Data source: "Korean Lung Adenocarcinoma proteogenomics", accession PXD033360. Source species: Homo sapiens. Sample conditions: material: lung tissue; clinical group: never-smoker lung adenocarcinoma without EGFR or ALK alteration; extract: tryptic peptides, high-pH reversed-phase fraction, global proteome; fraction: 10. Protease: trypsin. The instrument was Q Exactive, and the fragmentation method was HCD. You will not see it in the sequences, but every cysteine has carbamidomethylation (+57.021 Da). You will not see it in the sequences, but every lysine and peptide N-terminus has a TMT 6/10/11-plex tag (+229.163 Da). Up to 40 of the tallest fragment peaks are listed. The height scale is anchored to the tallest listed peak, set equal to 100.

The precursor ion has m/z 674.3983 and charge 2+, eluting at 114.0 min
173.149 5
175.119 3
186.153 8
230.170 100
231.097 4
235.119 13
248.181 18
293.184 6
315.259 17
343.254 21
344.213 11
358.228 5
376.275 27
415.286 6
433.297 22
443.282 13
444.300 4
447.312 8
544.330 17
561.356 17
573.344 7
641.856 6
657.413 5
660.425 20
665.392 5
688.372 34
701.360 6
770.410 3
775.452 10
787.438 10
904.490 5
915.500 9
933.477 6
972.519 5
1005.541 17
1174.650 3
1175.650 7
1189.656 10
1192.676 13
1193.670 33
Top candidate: ITEDVQGK
ID confidence: firm, 99%
Modifications: only the fixed ones; Mass error: +0.7 ppm; Share of listed intensity explained: 67%; Backbone bonds with an ion: 7 of 7; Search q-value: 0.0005; Source protein: Small ribosomal subunit protein eS1 (RPS3A, P61247); Termini: one end was not made by the enzyme; Order not shown by the fragments: none
Assigned peaks:
230.170 → whole tag
231.097 → int. TE
315.259 → a1
343.254 → b1
376.275 → y1
415.286 → y2-H2O
433.297 → y2
444.300 → b2
544.330 → y3-NH3
561.356 → y3
573.344 → b3
660.425 → y4
665.392 → precursor-H2O 2+
688.372 → b4
775.452 → y5
787.438 → b5
904.490 → y6
915.500 → b6
972.519 → b7
1005.541 → y7